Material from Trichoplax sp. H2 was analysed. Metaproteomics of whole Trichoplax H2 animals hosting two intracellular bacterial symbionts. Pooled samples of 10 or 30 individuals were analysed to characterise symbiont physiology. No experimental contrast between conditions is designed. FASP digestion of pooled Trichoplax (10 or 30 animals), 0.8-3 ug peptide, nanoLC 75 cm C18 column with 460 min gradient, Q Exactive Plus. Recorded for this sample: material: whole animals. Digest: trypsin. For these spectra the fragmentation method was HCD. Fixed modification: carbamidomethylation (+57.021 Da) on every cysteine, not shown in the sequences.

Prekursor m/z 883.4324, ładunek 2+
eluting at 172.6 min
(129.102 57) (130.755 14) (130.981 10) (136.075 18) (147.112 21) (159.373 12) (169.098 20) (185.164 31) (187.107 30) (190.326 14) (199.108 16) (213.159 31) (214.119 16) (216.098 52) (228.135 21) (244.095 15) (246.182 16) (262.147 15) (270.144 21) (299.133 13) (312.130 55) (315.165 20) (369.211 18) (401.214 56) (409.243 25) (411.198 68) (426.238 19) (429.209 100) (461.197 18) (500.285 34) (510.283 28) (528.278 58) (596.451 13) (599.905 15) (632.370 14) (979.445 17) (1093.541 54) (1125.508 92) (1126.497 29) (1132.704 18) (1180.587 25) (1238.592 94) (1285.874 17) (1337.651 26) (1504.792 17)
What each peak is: 147.112 -> y1, 246.182 -> y2, 409.243 -> y3, 510.283 -> y4, 1125.508 -> y10, 1238.592 -> y11, 1337.651 -> y12, 214.119 -> b3, 429.209 -> b6, 528.278 -> b7, 129.102 -> y1-H2O, 411.198 -> b6-H2O, 401.214 -> a6, 500.285 -> a7, 169.098 -> int. VS-H2O, 185.164 -> int. VI-CO, 187.107 -> int. VS, 213.159 -> int. VI, 216.098 -> int. SGA, 228.135 -> int. IN, 244.095 -> int. NE, 315.165 -> int. VSGA, 136.075 -> immonium Y
Putative IDs: {"GGVSGAVINEDDAATYVK": "probable"}
PTMs: none; Chemical formula: C75H120N20O29; Calculated monoisotopic mass: 1764.8530 Da; Matched intensity: 68%; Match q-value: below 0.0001; Source protein: cAMP-dependent protein kinase regulatory subunit (TRIADDRAFT_37279, B3RMG4); Location: 99-116; Precursor neutral mass: 1764.850 Da; Order not shown by the fragments: G1-V3, S4-A6, N9-A14